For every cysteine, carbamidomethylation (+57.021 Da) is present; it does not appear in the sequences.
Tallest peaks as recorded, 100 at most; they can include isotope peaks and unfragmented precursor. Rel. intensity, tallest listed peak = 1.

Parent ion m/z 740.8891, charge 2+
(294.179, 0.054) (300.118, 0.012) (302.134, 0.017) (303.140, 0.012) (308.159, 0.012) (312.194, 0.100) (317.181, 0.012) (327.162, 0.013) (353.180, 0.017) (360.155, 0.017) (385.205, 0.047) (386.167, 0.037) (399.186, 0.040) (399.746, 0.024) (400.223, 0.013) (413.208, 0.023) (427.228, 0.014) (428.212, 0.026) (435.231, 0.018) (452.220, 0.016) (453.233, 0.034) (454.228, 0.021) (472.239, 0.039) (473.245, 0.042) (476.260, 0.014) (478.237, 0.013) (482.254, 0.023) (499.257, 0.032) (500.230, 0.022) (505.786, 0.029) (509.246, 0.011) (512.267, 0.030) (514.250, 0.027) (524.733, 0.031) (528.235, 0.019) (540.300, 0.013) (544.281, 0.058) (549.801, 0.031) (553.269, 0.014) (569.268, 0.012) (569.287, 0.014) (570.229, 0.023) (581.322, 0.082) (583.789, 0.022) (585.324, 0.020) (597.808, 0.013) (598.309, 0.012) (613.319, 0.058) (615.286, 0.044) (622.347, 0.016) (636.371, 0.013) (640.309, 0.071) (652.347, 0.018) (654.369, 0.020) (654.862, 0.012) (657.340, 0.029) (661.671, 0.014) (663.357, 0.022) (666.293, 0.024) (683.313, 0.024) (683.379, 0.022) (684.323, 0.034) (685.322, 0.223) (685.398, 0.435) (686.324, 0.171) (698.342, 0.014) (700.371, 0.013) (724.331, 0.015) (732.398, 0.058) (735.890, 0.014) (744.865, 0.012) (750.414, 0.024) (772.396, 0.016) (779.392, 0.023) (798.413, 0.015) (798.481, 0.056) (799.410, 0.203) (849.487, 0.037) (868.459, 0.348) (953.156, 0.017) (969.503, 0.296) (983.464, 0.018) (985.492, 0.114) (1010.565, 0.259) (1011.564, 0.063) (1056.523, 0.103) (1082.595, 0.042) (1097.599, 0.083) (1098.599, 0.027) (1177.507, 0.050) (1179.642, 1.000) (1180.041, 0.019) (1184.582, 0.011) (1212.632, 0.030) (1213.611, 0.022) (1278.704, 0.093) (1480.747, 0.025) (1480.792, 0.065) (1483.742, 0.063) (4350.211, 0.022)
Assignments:
ion	m/z
y2	294.179
y4	544.281
y6	700.371
y8	868.459
y9	969.503
y10	1082.595
y11	1179.642
y12	1278.704
b3	302.134
b4	399.186
b5	512.267
b6	613.319
y11-H2O^2	581.322
a6	585.324
internal-PIT	312.194
Sequence: SDVPITPAGVYSFK 99%
Formula: C69H105N15O21
Theoretical neutral mass: 1479.7609 Da
Precursor error: +1.8 ppm
Cleavages seen: 8 of 13
Protein's organism: Flavobacterium johnsoniae
Peptide ends: one end was not made by the enzyme
Order taken from the database: S1-D2, P7-A8, G9-V10, Y11-S12, F13-K14

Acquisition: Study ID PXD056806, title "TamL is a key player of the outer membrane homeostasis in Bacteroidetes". This sample is of Flavobacterium johnsoniae origin. Digestion enzyme: trypsin. The spectra were recorded on timsTOF Pro.